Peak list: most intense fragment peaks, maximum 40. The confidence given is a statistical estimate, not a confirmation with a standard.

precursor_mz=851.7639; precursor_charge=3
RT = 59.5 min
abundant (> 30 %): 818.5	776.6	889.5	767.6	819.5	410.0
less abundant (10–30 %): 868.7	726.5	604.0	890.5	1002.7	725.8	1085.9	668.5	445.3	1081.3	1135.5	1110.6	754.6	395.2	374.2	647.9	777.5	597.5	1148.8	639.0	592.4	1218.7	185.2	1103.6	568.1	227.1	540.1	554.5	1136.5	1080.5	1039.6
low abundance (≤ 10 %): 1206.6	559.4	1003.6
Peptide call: WAHAVREDGLAEDTLAPEFANLK (very high)
Elemental formula: C114H173N31O36
Calculated monoisotopic mass: 2552.2660 Da
Precursor mass error: +1.5 ppm
Bond coverage: 11 of 22
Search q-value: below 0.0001
Taxon: Mus musculus
Observed mass: 2552.270 Da
Order not shown by the fragments: W1-A2, A4-L10, P17-E18, F19-A20, N21-K23
Assigned peaks: y7 at 818.5 | b14^2+ at 776.6 | y8 at 889.5 | b14-H2O^2+ at 767.6 | y7 M+1 at 819.5 | y7^2+ at 410.0 | b16^2+ at 868.7 | b11^2+ at 604.0 | y8 M+1 at 890.5 | y9 at 1002.7 | b13^2+ at 725.8 | b12^2+ at 668.5 | y4 or y8^2+ at 445.3 | b10 at 1135.5 | b3 at 395.2 | y3 at 374.2 | y21^2+ at 1148.8 | y5 at 592.4 | y11 at 1218.7 | y10 at 1103.6 | b10 M+1 at 1136.5 | y20^2+ at 1080.5 | b11 at 1206.6 | y9 M+1 at 1003.6

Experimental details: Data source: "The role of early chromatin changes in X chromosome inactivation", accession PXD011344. The sample was prepared from Mus musculus. The sample: strain: TX1072 female embryonic stem cell line or derived clone; material: embryonic stem cell nuclear extract; extract: anti-FLAG immunoprecipitation, on-bead digest. The digestion used trypsin. Spectra were recorded on Orbitrap Fusion using HCD fragmentation. The fragment scans are low resolution (about ±0.5 m/z).